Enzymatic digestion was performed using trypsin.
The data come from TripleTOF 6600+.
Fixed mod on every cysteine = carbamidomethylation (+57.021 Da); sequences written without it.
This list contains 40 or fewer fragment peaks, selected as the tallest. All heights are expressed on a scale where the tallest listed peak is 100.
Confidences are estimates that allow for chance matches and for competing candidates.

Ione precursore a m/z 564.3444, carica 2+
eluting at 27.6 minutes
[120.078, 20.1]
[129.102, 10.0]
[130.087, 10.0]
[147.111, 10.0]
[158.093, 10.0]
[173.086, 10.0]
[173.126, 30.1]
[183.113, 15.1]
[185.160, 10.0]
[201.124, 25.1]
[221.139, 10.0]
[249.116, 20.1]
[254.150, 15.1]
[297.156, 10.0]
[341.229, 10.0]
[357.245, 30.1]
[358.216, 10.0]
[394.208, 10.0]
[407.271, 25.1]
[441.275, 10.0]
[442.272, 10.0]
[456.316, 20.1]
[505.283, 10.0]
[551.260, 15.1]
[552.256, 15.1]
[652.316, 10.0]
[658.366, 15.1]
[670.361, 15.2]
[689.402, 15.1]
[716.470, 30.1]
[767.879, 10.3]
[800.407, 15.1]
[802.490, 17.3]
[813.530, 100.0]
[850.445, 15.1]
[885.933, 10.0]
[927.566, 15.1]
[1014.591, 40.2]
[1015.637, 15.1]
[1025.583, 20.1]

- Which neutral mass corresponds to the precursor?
  Neutral mass = 2 × (m/z − 1.00728) = 1126.674 Da.

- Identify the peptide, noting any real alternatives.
  ISNPFIVPLK
Posterior probability: 99%
Also possible: nothing close

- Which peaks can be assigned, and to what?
  y7 at 813.53; y9 at 1014.59; a2 at 173.13; y3 at 357.25; y6 at 716.47; b2 at 201.12; y7++ at 407.27; imm(F) at 120.08; y4 at 456.32; b2-H2O at 183.11; y8 at 927.57; y1-H2O at 129.10; y1-NH3 at 130.09; y1 at 147.11; b3-H2O at 297.16; b4-H2O at 394.21

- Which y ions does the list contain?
  y1, y3, y4, y6, y7, y8 and y9.

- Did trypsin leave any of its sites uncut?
  Missed cleavages: none.

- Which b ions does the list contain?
  b2.